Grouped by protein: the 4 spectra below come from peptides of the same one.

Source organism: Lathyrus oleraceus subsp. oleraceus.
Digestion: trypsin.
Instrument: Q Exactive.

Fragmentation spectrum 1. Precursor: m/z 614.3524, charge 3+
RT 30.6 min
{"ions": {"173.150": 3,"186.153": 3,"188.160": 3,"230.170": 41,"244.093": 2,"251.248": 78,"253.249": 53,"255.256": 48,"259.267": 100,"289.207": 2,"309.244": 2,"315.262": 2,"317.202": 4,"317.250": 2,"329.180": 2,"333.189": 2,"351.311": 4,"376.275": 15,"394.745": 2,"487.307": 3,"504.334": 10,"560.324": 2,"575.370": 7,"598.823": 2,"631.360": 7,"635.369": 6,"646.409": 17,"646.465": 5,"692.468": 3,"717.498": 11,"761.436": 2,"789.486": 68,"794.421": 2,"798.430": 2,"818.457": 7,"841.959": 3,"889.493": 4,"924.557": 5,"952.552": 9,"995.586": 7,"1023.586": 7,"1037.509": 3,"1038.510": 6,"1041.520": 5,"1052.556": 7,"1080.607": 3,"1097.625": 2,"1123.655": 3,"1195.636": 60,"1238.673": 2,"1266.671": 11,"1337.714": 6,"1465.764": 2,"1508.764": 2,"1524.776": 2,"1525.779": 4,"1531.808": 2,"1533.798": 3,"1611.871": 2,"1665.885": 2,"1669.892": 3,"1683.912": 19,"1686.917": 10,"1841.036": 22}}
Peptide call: [TMT6plex]-SK[TMT6plex]DYAGDAAQK[TMT6plex] (prob. 99%)
Assignments: 230.170 = intact tag, 244.093 = internal-AGD, 289.207 = a1, 317.202 = b1, 376.275 = y1, 487.307 = y2-17, 504.334 = y2, 575.370 = y3, 646.409 = y4, 646.465 = a2, 761.436 = y5, 789.486 = b3, 818.457 = y6, 889.493 = y7, 924.557 = a4, 952.552 = b4, 995.586 = a5, 1023.586 = b5, 1052.556 = y8, 1080.607 = b6, 1195.636 = b7, 1238.673 = a8, 1266.671 = b8, 1337.714 = b9, 1465.764 = b10, 1841.036 = p

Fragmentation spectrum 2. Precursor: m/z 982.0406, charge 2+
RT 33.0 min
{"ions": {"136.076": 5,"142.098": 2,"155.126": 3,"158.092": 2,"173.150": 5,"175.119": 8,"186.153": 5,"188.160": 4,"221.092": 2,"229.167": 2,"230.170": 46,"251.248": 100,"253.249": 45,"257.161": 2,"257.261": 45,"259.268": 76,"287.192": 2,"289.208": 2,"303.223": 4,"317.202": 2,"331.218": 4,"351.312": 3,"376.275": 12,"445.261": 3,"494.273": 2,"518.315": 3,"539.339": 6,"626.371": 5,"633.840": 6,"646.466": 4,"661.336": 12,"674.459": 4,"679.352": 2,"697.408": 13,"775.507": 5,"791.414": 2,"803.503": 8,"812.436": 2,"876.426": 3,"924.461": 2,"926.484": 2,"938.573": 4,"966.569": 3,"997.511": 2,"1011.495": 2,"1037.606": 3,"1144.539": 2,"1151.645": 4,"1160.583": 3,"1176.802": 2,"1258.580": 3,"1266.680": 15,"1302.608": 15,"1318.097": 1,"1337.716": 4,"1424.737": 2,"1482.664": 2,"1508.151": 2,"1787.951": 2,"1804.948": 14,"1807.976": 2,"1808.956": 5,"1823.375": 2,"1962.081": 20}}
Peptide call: [TMT6plex]-SK[TMT6plex]EYANDASYK[TMT6plex] (prob. 99%)
Assignments: 136.076 = immonium Y, 230.170 = intact tag, 289.208 = a1, 317.202 = b1, 376.275 = y1, 539.339 = y2, 626.371 = y3, 633.840 = b7^2+, 646.466 = a2, 674.459 = b2, 697.408 = y4, 775.507 = a3, 803.503 = b3, 812.436 = y5, 926.484 = y6, 938.573 = a4, 966.569 = b4, 997.511 = y7, 1037.606 = b5, 1151.645 = b6, 1160.583 = y8, 1266.680 = b7, 1337.716 = b8, 1424.737 = b9
Probably mixed in: [TMT6plex]-TNTDGTGYGSTGQGYVR [z=2] - 175.119 = y1, 445.261 = b2, 494.273 = y4, 661.336 = b4, 679.352 = y6, 876.426 = b7, 1144.539 = y11, 1302.608 = y13

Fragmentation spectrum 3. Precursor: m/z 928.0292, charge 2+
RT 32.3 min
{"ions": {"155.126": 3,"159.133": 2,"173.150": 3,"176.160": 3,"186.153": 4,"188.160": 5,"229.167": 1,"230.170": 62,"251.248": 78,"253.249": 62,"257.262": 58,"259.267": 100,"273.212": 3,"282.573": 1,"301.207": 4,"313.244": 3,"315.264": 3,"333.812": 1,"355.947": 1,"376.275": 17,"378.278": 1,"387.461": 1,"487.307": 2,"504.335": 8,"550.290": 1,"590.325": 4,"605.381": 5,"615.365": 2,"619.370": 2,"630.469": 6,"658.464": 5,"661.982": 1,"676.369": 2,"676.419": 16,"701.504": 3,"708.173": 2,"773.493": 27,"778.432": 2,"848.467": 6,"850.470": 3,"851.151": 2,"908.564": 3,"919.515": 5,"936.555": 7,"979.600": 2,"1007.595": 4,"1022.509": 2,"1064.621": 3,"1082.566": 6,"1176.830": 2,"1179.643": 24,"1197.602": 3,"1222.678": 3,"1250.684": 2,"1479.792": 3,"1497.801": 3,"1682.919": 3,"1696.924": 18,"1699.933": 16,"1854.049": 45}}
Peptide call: [TMT6plex]-AK[TMT6plex]DYAGDATQK[TMT6plex] (prob. 99%)
Assignments: 230.170 = intact tag, 273.212 = a1, 301.207 = b1, 376.275 = y1, 487.307 = y2-17, 504.335 = y2, 590.325 = b7^2+, 605.381 = y3, 630.469 = a2, 658.464 = b2, 676.369 = b9^2+, 676.419 = y4, 773.493 = b3, 848.467 = y6, 908.564 = a4, 919.515 = y7, 936.555 = b4, 979.600 = a5, 1007.595 = b5, 1064.621 = b6, 1082.566 = y8, 1179.643 = b7, 1197.602 = y9, 1222.678 = a8, 1250.684 = b8, 1479.792 = b10

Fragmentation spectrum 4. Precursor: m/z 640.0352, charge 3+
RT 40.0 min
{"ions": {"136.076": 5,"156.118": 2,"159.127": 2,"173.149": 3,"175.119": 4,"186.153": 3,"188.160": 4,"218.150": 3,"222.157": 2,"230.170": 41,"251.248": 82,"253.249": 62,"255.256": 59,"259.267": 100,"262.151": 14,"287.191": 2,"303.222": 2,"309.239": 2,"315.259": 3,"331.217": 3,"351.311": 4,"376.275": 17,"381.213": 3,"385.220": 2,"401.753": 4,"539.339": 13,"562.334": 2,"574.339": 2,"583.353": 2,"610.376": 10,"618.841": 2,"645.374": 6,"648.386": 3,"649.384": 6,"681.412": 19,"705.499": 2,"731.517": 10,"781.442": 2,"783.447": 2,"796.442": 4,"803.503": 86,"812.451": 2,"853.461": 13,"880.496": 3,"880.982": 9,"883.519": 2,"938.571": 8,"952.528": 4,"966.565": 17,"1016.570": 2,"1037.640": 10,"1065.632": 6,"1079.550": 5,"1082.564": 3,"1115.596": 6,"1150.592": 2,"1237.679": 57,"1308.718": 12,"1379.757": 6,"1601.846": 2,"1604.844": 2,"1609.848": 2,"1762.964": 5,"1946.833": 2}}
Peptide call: [TMT6plex]-TK[TMT6plex]DYVGDAAYK[TMT6plex] (prob. 99%)
Assignments: 136.076 = immonium Y, 230.170 = intact tag, 303.222 = a1, 331.217 = b1, 376.275 = y1, 539.339 = y2, 610.376 = y3, 681.412 = y4, 796.442 = y5, 803.503 = b3, 853.461 = y6, 938.571 = a4, 952.528 = y7, 966.565 = b4, 1037.640 = a5, 1065.632 = b5, 1115.596 = y8, 1237.679 = b7, 1308.718 = b8, 1379.757 = b9

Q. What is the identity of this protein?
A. Uncharacterized protein (KIW84_040763, A0A9D5AKI1, Pisum sativum).

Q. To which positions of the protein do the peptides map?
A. AKDYAGDATQK (319-329), TKDYVGDAAYK (348-358), SKDYAGDAAQK (359-369), SKEYANDASYK (381-391).

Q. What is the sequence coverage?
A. Of 460 residues, they cover 44 (10%).